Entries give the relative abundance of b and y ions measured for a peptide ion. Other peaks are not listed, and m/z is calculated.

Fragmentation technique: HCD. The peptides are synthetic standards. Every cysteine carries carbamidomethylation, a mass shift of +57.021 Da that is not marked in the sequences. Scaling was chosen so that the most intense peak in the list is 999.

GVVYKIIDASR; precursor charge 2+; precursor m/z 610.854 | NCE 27
157.097 201 b2
175.119 57 y1
256.166 721 b3
262.151 30 y2
333.188 459 y3
401.743 207 y7(2+)
419.229 165 b4
448.215 194 y4
483.274 606 y8(2+)
523.798 7 b10(2+)
532.809 616 y9(2+)
547.324 55 b5
561.299 559 y5
582.343 49 y10(2+)
660.408 234 b6
674.383 999 y6
773.492 52 b7
802.478 504 y7
888.519 140 b8
959.556 10 b9
965.541 418 y8
1046.588 11 b10
1064.610 104 y9

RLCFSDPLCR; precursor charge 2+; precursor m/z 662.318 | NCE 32
175.119 77 y1
270.192 5 b2
335.150 11 y2
390.179 2 b6(2+)
430.223 6 b3
438.705 11 b7(2+)
447.711 2 y7(2+)
448.234 2 y3
545.286 999 y4
660.313 5 y5
664.324 13 b5
747.345 10 y6
779.350 804 b6
876.403 7 b7
894.414 14 y7
989.487 39 b8
1054.444 15 y8
1149.518 15 b9
1167.529 25 y9

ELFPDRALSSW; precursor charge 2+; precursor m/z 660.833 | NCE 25
205.097 394 y1
243.134 610 b2
292.129 323 y2
379.161 117 y3
390.202 146 b3
415.214 2 b7(2+)
466.235 379 y8(2+)
471.756 6 b8(2+)
487.255 3 b4
492.245 17 y4
515.272 10 b9(2+)
539.769 480 y9(2+)
558.788 8 b10(2+)
563.282 7 y5
596.311 5 y10(2+)
719.383 22 y6
758.383 8 b6
829.420 20 b7
834.410 33 y7
931.463 999 y8
942.504 139 b8
1029.536 113 b9
1078.532 239 y9
1116.568 123 b10
1191.616 4 y10

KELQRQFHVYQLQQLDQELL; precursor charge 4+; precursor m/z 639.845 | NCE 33
132.102 999 y1
219.134 37 b5(3+)
245.186 461 y2
328.198 27 b5(2+)
486.593 322 b11(3+)
524.288 169 b12(3+)
534.291 244 b8(2+)
566.974 382 b13(3+)
583.825 300 b9(2+)
609.660 439 b14(3+)
647.355 135 b15(3+)
665.357 377 b10(2+)
685.697 150 b16(3+)
686.697 45 y16(3+)
728.383 119 b17(3+)
729.383 916 y17(3+)
729.386 916 b11(2+)
730.398 244 y6
771.398 193 b18(3+)
785.928 796 b12(2+)
849.957 838 b13(2+)
913.987 634 b14(2+)
930.516 62 b7
970.529 223 b15(2+)
1028.042 355 b16(2+)
1029.542 49 y16(2+)
1067.574 76 b8
1092.071 111 b17(2+)
1156.593 71 b18(2+)
1166.643 53 b9

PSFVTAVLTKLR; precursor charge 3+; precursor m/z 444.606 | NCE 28
175.119 81 y1
185.092 326 b2
259.176 130 y4(2+)
288.203 106 y2
315.719 258 y5(2+)
332.160 103 b3
365.253 181 y6(2+)
400.771 96 y7(2+)
416.298 268 y3
431.229 148 b4
451.295 395 y8(2+)
500.829 470 y9(2+)
517.346 966 y4
532.277 78 b5
574.364 620 y10(2+)
603.314 410 b6
617.880 999 y11(2+)
630.430 923 y5
702.382 238 b7
729.498 309 y6
800.535 270 y7
901.583 514 y8
1000.651 87 y9

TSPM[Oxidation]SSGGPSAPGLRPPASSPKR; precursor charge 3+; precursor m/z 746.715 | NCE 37
175.119 344 y1
189.087 44 b2
520.207 26 b5
631.870 336 y12(2+)
667.389 86 y13(2+)
710.905 84 y14(2+)
759.431 381 y15(2+)
787.942 222 y16(2+)
816.452 594 y17(2+)
839.473 215 y8
859.968 493 y18(2+)
903.484 999 y19(2+)
977.002 130 y20(2+)

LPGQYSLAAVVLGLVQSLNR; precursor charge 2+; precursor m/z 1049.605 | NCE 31
175.119 176 y1
211.144 224 b2
268.166 85 b3
289.162 95 y2
396.224 416 b4
402.246 64 y3
489.278 210 y4
559.287 195 b5
617.337 272 y5
646.320 253 b6
716.405 298 y6
759.404 133 b7
829.489 159 y7
830.441 148 b8
886.510 911 y8
901.478 139 b9
993.063 107 y19(2+)
999.595 747 y9
1098.663 999 y10
1197.731 712 y11
1212.699 27 b12
1268.769 896 y12
1339.806 945 y13
1452.890 324 y14
1539.922 549 y15
1702.985 270 y16
1831.044 14 y17
1888.065 123 y18

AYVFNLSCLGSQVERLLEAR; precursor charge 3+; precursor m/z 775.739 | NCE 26
235.108 392 b2
246.156 50 y2
334.176 216 b3
375.199 23 y3
481.245 39 b4
600.838 28 y10(2+)
629.349 102 y11(2+)
685.891 78 y12(2+)
708.372 63 b6
765.906 166 y13(2+)
809.422 839 y14(2+)
865.965 409 y15(2+)
922.986 625 y16(2+)
996.520 999 y17(2+)
1046.054 329 y18(2+)

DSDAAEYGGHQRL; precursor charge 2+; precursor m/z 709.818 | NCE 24
203.066 64 b2
288.203 172 y2
318.093 360 b3
389.130 474 b4
415.717 40 y7(2+)
416.262 290 y3
460.167 442 b5
480.238 145 y8(2+)
515.757 301 y9(2+)
551.275 588 y10(2+)
553.320 137 y4
589.210 431 b6
608.789 362 y11(2+)
610.342 212 y5
644.271 523 b12(2+)
652.305 472 y12(2+)
667.363 964 y6
752.273 171 b7
809.295 63 b8
830.427 999 y7
866.316 39 b9
959.469 631 y8
1003.375 158 b10
1030.506 423 y9
1101.544 60 y10
1131.434 75 b11
1216.571 32 y11

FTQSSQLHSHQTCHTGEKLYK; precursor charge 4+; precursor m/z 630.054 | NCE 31
147.113 135 y1
249.123 299 b2
310.176 103 y2
568.282 78 y9(2+)
577.273 55 b10(2+)
618.806 53 y10(2+)
679.305 39 b6
685.334 213 y17(3+)
714.345 633 y18(3+)
737.419 95 y6
751.364 999 y12(2+)
757.031 543 y19(3+)
790.713 279 y20(3+)
791.034 481 b20(3+)
794.880 112 y13(2+)
838.467 47 y7
863.410 124 y14(2+)
919.952 47 y15(2+)
975.526 48 y8
1071.013 65 y18(2+)